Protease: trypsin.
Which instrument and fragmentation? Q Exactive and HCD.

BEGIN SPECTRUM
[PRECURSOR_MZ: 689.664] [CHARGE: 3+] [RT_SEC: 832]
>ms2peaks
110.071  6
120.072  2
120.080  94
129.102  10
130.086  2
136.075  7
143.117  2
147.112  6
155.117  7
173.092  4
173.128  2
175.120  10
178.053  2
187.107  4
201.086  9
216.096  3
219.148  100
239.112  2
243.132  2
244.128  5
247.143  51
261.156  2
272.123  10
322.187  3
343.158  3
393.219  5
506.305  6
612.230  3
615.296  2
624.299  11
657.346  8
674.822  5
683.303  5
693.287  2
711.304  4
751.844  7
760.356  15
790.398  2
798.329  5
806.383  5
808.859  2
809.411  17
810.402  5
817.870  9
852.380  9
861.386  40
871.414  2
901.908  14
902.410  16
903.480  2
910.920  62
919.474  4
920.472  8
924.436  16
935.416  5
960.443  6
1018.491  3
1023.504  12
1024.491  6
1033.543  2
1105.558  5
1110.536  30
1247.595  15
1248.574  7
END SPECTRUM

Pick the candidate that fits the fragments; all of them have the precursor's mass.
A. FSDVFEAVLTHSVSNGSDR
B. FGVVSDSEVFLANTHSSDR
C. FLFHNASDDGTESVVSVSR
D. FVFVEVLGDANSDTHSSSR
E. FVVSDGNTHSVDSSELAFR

Option E, FVVSDGNTHSVDSSELAFR.

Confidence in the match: secure, 99%
Peaks accounted for:
| m/z | ion |
|---|---|
| 110.071 | H immonium |
| 120.080 | F immonium |
| 175.120 | y1 |
| 187.107 | int VS |
| 216.096 | int NT |
| 219.148 | a2 |
| 239.112 | int TH |
| 243.132 | int EL |
| 247.143 | b2 |
| 322.187 | y2 |
| 393.219 | y3 |
| 506.305 | y4 |
| 615.296 | y11-H2O^2 |
| 624.299 | y11^2 |
| 674.822 | y12^2 |
| 751.844 | y14-NH3^2 |
| 760.356 | y14^2 |
| 808.859 | y15-H2O^2 |
| 809.411 | y7 |
| 817.870 | y15^2 |
| 852.380 | y16-H2O^2 |
| 861.386 | y16^2 |
| 901.908 | y17-H2O^2 |
| 902.410 | y17-NH3^2 |
| 910.920 | y17^2 |
| 924.436 | y8 |
| 960.443 | y18^2 |
| 1023.504 | y9 |
| 1110.536 | y10 |
| 1247.595 | y11 |